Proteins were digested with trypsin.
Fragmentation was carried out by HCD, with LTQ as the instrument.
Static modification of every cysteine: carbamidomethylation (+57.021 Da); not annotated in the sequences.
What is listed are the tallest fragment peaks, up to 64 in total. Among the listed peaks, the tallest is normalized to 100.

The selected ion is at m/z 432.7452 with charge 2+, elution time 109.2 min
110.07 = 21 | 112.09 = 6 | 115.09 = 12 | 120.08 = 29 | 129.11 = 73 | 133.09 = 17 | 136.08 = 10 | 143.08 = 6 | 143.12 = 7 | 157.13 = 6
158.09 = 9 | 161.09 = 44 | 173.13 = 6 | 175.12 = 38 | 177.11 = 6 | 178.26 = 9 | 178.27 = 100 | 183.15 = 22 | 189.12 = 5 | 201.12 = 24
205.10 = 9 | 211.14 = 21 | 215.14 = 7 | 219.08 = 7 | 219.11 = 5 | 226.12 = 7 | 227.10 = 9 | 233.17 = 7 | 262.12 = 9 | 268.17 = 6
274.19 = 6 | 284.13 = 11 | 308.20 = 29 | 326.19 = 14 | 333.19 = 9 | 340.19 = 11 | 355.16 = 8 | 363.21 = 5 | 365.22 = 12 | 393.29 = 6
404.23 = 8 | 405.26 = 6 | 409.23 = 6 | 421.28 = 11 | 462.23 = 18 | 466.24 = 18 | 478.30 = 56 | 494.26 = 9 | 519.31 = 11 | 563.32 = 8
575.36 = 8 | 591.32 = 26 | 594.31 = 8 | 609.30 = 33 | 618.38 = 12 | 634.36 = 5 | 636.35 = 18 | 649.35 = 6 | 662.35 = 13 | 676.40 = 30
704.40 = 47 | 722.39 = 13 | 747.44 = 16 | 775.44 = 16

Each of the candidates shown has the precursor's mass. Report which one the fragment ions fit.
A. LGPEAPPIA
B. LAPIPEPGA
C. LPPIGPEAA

C.

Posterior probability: 98%
Interpreted peaks: 478.30 (b5), 704.40 (b7), 161.09 (y2), 676.40 (a7), 308.20 (b3), 591.32 (int(PPIGPE)), 183.15 (a2), 211.14 (b2), 775.44 (b8), 747.44 (a8), 365.22 (int(PPIG)), 421.28 (b4), 284.13 (int(GPE)), 494.26 (int(PIGPE)), 575.36 (b6), 355.16 (int(GPEA)), 393.29 (a4), 143.08 (y2-H2O), 268.17 (int(PIG))